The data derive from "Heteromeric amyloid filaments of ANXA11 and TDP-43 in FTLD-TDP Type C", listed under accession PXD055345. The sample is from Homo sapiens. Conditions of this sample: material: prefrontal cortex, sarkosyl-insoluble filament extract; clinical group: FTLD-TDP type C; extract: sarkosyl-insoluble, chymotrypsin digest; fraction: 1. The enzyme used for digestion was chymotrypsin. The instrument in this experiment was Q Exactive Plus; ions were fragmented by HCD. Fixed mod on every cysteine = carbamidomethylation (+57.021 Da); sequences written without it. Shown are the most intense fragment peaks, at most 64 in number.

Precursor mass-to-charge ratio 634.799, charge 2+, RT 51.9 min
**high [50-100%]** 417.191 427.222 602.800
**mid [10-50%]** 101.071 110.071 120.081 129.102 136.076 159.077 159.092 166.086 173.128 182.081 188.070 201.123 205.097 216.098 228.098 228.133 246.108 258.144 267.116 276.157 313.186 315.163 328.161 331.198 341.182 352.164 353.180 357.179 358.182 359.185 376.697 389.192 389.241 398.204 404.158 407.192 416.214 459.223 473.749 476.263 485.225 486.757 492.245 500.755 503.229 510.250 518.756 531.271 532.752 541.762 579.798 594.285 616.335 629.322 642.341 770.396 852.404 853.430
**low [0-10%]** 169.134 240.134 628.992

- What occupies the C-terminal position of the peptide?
  Tryptophan (W).

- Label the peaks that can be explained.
  205.097	y1 +W
352.164	y2 +F
852.404	y6
417.191	b3 +RME
642.341	b5 +PK
770.396	b6 +Q
459.223	b7++ +M[Oxidation]
532.752	b8++ +F
376.697	b6-H2O++
853.430	b7-CH4SO
389.192	a3
602.800	p-CH4SO++
101.071	Imm-Q
120.081	Imm-F
159.092	Imm-W

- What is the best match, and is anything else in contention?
  RMEPKQM[Oxidation]FW (99%)

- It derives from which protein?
  Acyl-coenzyme A thioesterase 8 (ACOT8, O14734), residues 200 to 208.

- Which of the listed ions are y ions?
  y1, y2 and y6.

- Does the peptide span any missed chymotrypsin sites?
  Cleavage did not occur after F8; the total is 1.

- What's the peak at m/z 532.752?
  The peak at m/z 532.752 belongs to b8++, i.e. the first 8 residues (RMEPKQMF), charge 2+.